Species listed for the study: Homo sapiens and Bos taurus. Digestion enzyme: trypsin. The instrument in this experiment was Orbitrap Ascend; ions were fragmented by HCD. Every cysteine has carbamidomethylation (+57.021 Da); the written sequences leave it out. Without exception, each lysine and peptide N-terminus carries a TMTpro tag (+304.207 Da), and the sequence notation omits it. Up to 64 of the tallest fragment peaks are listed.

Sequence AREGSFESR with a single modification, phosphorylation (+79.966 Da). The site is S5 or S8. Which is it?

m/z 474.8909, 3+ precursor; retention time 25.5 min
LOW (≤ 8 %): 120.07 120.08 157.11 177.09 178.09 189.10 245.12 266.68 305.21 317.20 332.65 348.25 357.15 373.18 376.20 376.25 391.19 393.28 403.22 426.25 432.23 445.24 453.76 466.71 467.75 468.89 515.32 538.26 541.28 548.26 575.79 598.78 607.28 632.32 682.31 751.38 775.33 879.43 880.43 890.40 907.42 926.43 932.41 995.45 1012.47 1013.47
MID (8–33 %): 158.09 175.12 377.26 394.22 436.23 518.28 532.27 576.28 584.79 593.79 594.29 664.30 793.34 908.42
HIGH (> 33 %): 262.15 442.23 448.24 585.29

Assigned site S5: AREGS[+79.9663]FESR. The ions y2 at 262.15, y3 at 391.19 and y4 at 538.26 fit S5 and not S8.

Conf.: secure
Ion assignments:
mz,ion
175.12,y1
262.15,y2
391.19,y3
538.26,y4
376.25,b1
266.68,b2²⁺
157.11,y1-H2O
158.09,y1-NH3
245.12,y2-NH3
373.18,y3-H2O
607.28,y5-H3PO4
664.30,y6-H3PO4
332.65,y6-H3PO4²⁺
793.34,y7-H3PO4
515.32,b2-NH3
394.22,b5-H3PO4²⁺
467.75,b6-H3PO4²⁺
532.27,b7-H3PO4²⁺
575.79,b8-H3PO4²⁺
348.25,a1
442.23,prec-H3PO4³⁺
468.89,prec-H2O³⁺
120.08,imm F
305.21,intact tag